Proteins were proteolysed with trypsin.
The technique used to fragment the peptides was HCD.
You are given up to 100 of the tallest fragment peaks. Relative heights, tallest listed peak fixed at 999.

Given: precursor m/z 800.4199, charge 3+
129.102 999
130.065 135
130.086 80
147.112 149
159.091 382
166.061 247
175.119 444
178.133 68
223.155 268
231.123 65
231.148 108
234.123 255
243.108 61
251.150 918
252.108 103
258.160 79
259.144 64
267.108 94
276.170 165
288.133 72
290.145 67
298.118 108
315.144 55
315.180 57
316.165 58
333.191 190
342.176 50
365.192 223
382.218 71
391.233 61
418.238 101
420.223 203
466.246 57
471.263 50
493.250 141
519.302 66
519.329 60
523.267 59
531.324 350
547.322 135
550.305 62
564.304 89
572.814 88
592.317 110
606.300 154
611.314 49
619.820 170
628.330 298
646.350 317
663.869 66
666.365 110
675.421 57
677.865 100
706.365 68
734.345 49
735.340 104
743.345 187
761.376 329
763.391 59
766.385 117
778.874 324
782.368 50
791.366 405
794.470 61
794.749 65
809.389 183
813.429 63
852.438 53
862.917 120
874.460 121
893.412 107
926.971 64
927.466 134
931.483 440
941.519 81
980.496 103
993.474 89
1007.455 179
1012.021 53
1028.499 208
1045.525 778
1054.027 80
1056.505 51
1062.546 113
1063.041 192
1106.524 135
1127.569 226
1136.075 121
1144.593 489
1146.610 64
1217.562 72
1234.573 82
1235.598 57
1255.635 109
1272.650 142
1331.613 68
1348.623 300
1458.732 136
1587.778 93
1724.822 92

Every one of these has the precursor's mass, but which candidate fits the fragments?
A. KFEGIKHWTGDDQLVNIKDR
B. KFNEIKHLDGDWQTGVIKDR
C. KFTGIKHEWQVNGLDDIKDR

Answer: C

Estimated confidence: high, 99%
Peak annotations:
| m/z | ion |
|---|---|
| 175.119 | y1 |
| 290.145 | y2 |
| 418.238 | y3 |
| 531.324 | y4 |
| 646.350 | y5 |
| 761.376 | y6 |
| 874.460 | y7 |
| 931.483 | y8 |
| 466.246 | y8++ |
| 1045.525 | y9 |
| 523.267 | y9++ |
| 1144.593 | y10 |
| 1272.650 | y11 |
| 1458.732 | y12 |
| 1587.778 | y13 |
| 1724.822 | y14 |
| 862.917 | y14++ |
| 926.971 | y15++ |
| 1012.021 | y17++ |
| 1062.546 | y18++ |
| 1136.075 | y19++ |
| 276.170 | b2 |
| 547.322 | b5 |
| 675.421 | b6 |
| 941.519 | b8 |
| 471.263 | b8++ |
| 564.304 | b9++ |
| 628.330 | b10++ |
| 677.865 | b11++ |
| 763.391 | b13++ |
| 1028.499 | y9-NH3 |
| 1127.569 | y10-NH3 |
| 1054.027 | y18-NH3++ |
| 258.160 | b2-H2O |
| 259.144 | b2-NH3 |
| 794.470 | b7-H2O |
| 619.820 | b10-NH3++ |
| 519.329 | a5 |
| 794.749 | parent-NH3+++ |
| 267.108 | int(HE) |
| 315.144 | int(WQ) |
| 342.176 | int(QVN) |
| 159.091 | W immonium |
| 927.466 | y15++ isotope |
| 1063.041 | y18++ isotope |